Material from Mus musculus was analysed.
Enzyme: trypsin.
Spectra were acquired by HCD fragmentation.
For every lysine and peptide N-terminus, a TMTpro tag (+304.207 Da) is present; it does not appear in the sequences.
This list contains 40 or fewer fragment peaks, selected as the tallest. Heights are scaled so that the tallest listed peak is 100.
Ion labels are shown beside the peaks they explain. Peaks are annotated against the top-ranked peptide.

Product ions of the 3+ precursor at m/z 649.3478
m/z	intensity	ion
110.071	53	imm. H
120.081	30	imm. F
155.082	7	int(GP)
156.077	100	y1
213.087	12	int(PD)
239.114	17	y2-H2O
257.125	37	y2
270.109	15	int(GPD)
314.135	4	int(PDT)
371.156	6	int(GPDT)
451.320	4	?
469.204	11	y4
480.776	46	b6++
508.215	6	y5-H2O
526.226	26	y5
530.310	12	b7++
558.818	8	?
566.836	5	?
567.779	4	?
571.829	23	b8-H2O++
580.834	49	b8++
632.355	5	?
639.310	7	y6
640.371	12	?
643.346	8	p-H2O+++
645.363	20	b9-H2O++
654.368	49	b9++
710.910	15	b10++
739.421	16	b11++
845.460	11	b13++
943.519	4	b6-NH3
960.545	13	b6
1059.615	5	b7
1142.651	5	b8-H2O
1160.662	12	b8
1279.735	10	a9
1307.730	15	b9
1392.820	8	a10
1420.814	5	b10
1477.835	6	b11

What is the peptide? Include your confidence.
RLAAEDVTFIGPDTH, probability 99%

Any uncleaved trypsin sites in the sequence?
missed=1; after R1.